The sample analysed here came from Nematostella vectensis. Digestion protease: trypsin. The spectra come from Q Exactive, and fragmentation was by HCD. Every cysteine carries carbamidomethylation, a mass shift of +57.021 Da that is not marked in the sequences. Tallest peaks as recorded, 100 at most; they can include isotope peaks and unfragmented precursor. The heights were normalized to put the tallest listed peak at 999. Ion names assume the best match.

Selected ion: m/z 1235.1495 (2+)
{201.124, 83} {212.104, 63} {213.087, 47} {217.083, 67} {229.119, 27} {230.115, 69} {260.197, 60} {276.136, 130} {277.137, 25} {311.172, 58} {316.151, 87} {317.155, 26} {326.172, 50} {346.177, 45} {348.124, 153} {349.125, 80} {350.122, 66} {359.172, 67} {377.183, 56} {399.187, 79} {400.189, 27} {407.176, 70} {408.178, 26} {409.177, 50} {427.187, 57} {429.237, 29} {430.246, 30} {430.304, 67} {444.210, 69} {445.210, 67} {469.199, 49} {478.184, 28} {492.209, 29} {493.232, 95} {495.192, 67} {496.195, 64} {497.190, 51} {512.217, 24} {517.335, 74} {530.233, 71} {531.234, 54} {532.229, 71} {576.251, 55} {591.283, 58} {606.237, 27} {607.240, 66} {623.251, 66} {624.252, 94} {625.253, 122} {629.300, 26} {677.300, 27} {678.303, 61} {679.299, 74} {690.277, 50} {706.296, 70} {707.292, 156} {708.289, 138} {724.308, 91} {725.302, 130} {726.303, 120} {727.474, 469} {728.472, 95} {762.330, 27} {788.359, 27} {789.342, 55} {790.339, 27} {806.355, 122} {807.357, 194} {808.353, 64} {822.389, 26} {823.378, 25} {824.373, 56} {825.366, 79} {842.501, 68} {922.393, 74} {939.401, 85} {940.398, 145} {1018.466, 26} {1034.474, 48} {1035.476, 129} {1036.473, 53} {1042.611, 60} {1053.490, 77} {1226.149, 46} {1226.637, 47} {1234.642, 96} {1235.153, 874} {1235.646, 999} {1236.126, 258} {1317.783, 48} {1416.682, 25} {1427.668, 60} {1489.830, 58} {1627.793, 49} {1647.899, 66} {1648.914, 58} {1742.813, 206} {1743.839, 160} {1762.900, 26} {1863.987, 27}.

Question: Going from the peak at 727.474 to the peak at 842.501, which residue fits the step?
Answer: The step is 115.027; aspartate (D) has residue mass 115.027 and matches it.

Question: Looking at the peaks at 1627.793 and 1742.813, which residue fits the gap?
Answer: The spacing comes out at 115.020. That corresponds to aspartate (D), residue mass 115.027.

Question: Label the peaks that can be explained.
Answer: y2 +IK 260.197 | y4 +GL 430.304 | y5 +S 517.335 | y7 +PL 727.474 | y8 +D 842.501 | y10 +SI 1042.611 | y12 +KF 1317.783 | y14 +GD 1489.830 | y16 +SA 1647.899 | y18 +TD 1863.987 | b2 +LS 201.124 | b4 +YE 493.232 | b7 +LTD 822.389 | b13 1427.668 | b15 +SI 1627.793 | b16 +D 1742.813 | b3-H2O 346.177 | p-H2O++ 1226.149 | p++ 1235.153 | internal SID 316.151 | internal IDP 326.172 | internal SID M+1 317.155 | y7 M+1 728.472 | p++ M+1 1235.646 | y16 M+1 1648.914

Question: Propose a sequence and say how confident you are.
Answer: LSYELTDSAGDKFSIDPLSGLIK - 0.99

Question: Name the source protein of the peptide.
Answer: Cadherin 1 (A0A4Y6A8A5), residues 2924 to 2946 (shared; other genes: 1).

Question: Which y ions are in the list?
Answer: y2, y4, y5, y7, y8, y10, y12, y14, y16 and y18.

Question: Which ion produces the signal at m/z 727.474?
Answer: m/z 727.474 is due to y7, that is, the last 7 residues (PLSGLIK), charge 1+.

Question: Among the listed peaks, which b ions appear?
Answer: b2, b4, b7, b13, b15 and b16.